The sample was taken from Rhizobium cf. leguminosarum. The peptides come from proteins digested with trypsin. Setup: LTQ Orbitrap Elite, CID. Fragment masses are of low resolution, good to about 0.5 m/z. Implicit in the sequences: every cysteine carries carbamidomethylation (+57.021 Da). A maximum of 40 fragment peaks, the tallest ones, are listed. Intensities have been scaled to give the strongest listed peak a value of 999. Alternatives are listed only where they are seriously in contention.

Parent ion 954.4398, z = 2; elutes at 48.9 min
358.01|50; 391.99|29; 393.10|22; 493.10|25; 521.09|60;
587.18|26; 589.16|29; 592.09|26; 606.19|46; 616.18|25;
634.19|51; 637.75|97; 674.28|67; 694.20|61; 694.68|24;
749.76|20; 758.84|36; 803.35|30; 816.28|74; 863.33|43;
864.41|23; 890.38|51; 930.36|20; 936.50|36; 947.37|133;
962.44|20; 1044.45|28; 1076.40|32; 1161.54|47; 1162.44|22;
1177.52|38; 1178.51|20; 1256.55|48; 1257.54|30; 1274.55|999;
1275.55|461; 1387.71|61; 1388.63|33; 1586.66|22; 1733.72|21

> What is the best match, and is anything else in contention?
YLDELPTEGSESGHAFR, high, 99%

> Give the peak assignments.
- 391.99: b3
- 493.10: a4
- 521.09: b4
- 587.18: y5
- 589.16: y11²⁺
- 606.19: a5
- 616.18: b5-H2O
- 634.19: b5
- 637.75: y12²⁺
- 674.28: y6
- 694.20: y13²⁺
- 758.84: y14²⁺
- 803.35: y7
- 816.28: y15²⁺
- 890.38: y8
- 930.36: y9-NH3
- 947.37: y9
- 1076.40: y10
- 1177.52: y11
- 1178.51: y11 13C
- 1256.55: y12-H2O
- 1274.55: y12
- 1275.55: y12 13C
- 1387.71: y13
- 1388.63: y13 13C
- 1586.66: b15
- 1733.72: b16

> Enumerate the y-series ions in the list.
y5, y6, y7, y8, y9, y10, y11, y12, y13, y14 and y15.

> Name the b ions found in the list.
b3, b4, b5, b15 and b16.

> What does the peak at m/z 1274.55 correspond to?
m/z 1274.55 is due to y12, that is, the last 12 residues (PTEGSESGHAFR), charge 1+.